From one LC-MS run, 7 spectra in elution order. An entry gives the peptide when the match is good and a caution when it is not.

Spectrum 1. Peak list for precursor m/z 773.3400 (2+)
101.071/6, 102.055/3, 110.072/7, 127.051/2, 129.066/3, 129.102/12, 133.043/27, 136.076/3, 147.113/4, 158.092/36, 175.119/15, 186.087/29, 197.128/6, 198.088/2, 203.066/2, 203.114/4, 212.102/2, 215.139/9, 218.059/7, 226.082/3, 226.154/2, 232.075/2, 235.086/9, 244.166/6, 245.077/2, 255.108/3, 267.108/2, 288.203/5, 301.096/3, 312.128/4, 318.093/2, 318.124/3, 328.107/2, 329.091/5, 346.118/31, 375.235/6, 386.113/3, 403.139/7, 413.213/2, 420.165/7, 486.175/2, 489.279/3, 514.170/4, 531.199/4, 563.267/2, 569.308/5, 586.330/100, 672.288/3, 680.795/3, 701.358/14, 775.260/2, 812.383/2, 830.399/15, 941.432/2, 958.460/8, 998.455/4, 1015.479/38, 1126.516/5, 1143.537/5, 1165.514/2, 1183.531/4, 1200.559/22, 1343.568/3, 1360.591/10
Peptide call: [+57.0215]-GAC[+57.0215]GQGQEDPNSLR (55%); alternatively something unlisted (45%)
Annotated peaks: y1 = 175.119, y2 = 288.203, y3 = 375.235, y4 = 489.279, y5 = 586.330, y6 = 701.358, y7 = 830.399, y8 = 958.460, y9 = 1015.479, y10 = 1143.537, y11 = 1200.559, y12 = 1360.591, y12^2+ = 680.795, b2 = 186.087, b3 = 346.118, b4 = 403.139, b5 = 531.199, y5-NH3 = 569.308, y7-H2O = 812.383, y8-NH3 = 941.432, y9-NH3 = 998.455, y10-NH3 = 1126.516, y10-H2O^2+ = 563.267, y11-NH3 = 1183.531, y12-NH3 = 1343.568, y12-NH3^2+ = 672.288, b3-H2O = 328.107, b5-NH3 = 514.170, a2 = 158.092, a3 = 318.124, internal-PN = 212.102, internal-C[+57.0215]G = 218.059, internal-AC[+57.0215] = 232.075, internal-ED = 245.077, imm Q = 101.071, imm E = 102.055, imm C(cam) = 133.043

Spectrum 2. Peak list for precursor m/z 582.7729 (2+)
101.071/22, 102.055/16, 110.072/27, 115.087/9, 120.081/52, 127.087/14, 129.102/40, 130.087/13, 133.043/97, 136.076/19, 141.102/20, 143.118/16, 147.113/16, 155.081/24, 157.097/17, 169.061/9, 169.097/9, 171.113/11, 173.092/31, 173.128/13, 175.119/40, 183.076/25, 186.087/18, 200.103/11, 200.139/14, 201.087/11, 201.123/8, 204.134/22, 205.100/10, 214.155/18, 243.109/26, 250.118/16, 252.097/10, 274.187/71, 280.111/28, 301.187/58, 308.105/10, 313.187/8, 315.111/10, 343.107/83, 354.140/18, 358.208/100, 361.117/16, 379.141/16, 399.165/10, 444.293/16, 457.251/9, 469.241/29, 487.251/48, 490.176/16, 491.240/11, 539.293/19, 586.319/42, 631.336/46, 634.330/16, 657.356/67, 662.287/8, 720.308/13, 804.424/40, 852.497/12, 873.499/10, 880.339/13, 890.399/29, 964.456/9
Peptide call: EAC[+57.0215]FAVE[+57.0215]GPK (30%); alternatively something unlisted (70%)
Annotated peaks: y1 = 147.113, y3 = 301.187, y4 = 487.251, y5 = 586.319, y6 = 657.356, y7 = 804.424, y8 = 964.456, b2 = 201.087, b3 = 361.117, y1-H2O = 129.102, y1-NH3 = 130.087, y4-H2O = 469.241, b2-H2O = 183.076, b3-H2O = 343.107, b4-H2O = 490.176, a1 = 102.055, a2 = 173.092, internal-AC[+57.0215]F = 379.141, imm F = 120.081, imm C(cam) = 133.043

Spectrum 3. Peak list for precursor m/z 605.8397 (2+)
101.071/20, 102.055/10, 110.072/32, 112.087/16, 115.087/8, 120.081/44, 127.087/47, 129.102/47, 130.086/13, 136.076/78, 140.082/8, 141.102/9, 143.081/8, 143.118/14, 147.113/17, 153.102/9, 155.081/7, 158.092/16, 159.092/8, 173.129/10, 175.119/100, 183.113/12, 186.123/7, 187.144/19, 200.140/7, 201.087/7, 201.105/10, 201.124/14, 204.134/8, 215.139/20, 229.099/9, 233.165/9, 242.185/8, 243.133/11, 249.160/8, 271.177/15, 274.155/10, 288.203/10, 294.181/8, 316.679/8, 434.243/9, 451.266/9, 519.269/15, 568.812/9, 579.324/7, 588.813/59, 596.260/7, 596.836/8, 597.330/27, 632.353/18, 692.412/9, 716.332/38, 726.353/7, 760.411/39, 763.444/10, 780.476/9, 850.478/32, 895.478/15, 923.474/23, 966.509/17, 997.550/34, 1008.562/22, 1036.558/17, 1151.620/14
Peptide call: [+57.0215]-RFTGLQYLR (80%); alternatively something unlisted (20%)
Annotated peaks: y1 = 175.119, y2 = 288.203, y3 = 451.266, y4 = 579.324, y5 = 692.412, y7 = 850.478, y8 = 997.550, b4 = 519.269, b5 = 632.353, b5^2+ = 316.679, b6 = 760.411, b7 = 923.474, b8 = 1036.558, y1-NH3 = 158.092, y2-NH3 = 271.177, a7 = 895.478, a8 = 1008.562, prec-H2O^2+ = 596.836, prec-NH3^2+ = 597.330, imm Q = 101.071, imm R-NH3 = 112.087, imm F = 120.081, imm Y = 136.076

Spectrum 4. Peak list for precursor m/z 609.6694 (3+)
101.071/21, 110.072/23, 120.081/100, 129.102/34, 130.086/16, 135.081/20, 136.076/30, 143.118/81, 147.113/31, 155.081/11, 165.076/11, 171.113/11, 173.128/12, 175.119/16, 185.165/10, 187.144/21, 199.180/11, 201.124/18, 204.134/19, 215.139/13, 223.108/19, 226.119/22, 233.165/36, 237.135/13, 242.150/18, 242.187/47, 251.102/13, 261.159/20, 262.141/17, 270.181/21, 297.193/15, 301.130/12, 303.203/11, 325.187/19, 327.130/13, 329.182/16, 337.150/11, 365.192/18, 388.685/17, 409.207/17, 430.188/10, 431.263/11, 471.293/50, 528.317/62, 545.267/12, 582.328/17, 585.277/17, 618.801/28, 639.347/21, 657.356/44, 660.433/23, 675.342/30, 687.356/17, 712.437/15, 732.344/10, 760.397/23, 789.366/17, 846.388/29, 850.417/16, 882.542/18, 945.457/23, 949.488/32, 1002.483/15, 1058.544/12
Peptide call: unknown

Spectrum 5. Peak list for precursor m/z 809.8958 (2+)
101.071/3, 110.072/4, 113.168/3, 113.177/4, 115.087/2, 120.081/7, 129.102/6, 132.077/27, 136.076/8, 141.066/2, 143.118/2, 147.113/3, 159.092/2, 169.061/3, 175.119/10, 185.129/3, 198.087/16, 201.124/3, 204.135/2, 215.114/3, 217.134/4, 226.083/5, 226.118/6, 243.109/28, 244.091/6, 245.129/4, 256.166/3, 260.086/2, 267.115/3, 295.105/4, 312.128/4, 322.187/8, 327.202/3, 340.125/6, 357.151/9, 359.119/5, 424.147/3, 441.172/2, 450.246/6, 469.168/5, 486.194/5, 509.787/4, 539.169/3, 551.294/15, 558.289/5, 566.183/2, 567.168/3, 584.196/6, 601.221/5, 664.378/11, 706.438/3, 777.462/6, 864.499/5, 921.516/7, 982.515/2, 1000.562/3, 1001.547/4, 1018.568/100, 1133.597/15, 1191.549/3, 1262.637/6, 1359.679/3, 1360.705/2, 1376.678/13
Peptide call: [+57.0215]-GQNEDPGSLLTQFR (40%); alternatively something unlisted (60%)
Annotated peaks: y1 = 175.119, y2 = 322.187, y3 = 450.246, y4 = 551.294, y5 = 664.378, y6 = 777.462, y7 = 864.499, y8 = 921.516, y9 = 1018.568, y9^2+ = 509.787, y10 = 1133.597, y11 = 1262.637, y12 = 1376.678, b2 = 243.109, b3 = 357.151, b4 = 486.194, b5 = 601.221, y9-H2O = 1000.562, y9-NH3 = 1001.547, b2-NH3 = 226.083, b3-NH3 = 340.125, b4-NH3 = 469.168, b5-NH3 = 584.196, a2 = 215.114, internal-SL = 201.124, internal-NE = 244.091, internal-NED = 359.119, imm Q = 101.071, imm F = 120.081

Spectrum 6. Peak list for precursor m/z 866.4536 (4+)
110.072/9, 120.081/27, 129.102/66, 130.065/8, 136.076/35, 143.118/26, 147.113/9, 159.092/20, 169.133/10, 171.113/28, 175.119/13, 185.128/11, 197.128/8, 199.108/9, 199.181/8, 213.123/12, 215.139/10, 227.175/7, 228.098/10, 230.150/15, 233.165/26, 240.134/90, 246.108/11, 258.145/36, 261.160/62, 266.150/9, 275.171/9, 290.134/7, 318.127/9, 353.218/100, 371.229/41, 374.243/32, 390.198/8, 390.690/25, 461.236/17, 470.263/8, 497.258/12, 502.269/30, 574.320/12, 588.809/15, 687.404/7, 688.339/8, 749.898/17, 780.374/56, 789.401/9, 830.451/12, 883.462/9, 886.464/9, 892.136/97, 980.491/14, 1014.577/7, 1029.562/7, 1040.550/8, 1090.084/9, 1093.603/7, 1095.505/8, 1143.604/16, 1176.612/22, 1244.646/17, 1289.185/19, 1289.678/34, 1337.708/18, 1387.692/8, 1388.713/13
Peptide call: [+57.0215]-VTIMWTPPDSVVSGYRVEVLPVSLPGEHGQR (40%); alternatively something unlisted (60%)
Annotated peaks: y1 = 175.119, y4 = 497.258, y7 = 780.374, y7^2+ = 390.690, y9 = 980.491, y11 = 1176.612, y11^2+ = 588.809, y19^2+ = 1040.550, y20^2+ = 1090.084, y24^2+ = 1289.185, y25^2+ = 1337.708, y25^3+ = 892.136, b2 = 258.145, b3 = 371.229, b4 = 502.269, b6 = 789.401, b2-H2O = 240.134, b3-H2O = 353.218, a1 = 129.102, a2 = 230.150, internal-PV-CO = 169.133, internal-TP-CO = 171.113, internal-PV = 197.128, internal-TP = 199.108, internal-TI = 215.139, internal-MW-CO = 290.134, internal-MW = 318.127, imm H = 110.072, imm Y = 136.076, imm W = 159.092, y24^2+ 13C = 1289.678

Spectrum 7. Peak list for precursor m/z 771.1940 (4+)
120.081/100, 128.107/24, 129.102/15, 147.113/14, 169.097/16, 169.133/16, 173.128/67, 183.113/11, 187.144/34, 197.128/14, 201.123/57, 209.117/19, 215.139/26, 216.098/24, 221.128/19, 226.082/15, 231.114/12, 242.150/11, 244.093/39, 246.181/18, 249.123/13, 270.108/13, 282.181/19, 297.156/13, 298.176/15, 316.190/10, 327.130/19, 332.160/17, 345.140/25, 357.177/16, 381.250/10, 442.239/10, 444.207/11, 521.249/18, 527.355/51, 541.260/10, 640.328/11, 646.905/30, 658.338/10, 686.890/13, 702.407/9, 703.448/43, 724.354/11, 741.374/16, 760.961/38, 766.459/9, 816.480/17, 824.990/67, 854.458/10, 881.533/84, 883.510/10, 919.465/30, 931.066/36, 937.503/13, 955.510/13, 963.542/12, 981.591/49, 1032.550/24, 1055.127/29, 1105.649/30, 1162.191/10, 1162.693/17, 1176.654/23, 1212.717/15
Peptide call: VTNETLTLTFTVLQDIPVRDLK[+57.0215]PAIVK (45%); alternatively VTNETLTLTFTVLQDIPVRD[+57.0215]LKPAIVK (25%); alternatively something unlisted (30%)
Positional isomers that this scan does not fully resolve.
Annotated peaks (first sequence): y1 = 147.113, y2 = 246.181, y5 = 527.355, y11^2+ = 646.905, y12^2+ = 703.448, y13^2+ = 760.961, y14^2+ = 824.990, y15^2+ = 881.533, y16^2+ = 931.066, y17^2+ = 981.591, y18^2+ = 1055.127, y19^2+ = 1105.649, y20^2+ = 1162.191, y21^2+ = 1212.717, b2 = 201.123, b4 = 444.207, b6 = 658.338, y1-H2O = 129.102, y14-NH3^2+ = 816.480, b2-H2O = 183.113, b3-H2O = 297.156, b6-H2O = 640.328, b7-H2O = 741.374, b8-H2O = 854.458, b9-H2O = 955.510, a2 = 173.128, internal-PA = 169.097, internal-PV-CO = 169.133, internal-TL-CO = 187.144, internal-PV = 197.128, internal-TL = 215.139, internal-TN = 216.098, internal-TF-CO = 221.128, internal-NE-H2O = 226.082, internal-TF-H2O = 231.114, internal-LQ = 242.150, internal-NE = 244.093, internal-TF = 249.123, internal-PAI = 282.181, internal-TNE-H2O = 327.130, internal-TNE = 345.140, internal-LQD = 357.177, internal-PAIV = 381.250, internal-PVRDLK[+57.0215] = 766.459, imm F = 120.081, y20^2+ 13C = 1162.693

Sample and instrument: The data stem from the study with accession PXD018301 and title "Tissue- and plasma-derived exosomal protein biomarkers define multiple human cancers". The study's record names Homo sapiens and Mus musculus. Sample details: strain: 4T1 (breast cancer cell line); material: exosomes from cell culture supernatant; extract: sequential ultracentrifugation, tryptic digest. Protease for the digest: trypsin. The spectra were recorded with HCD fragmentation.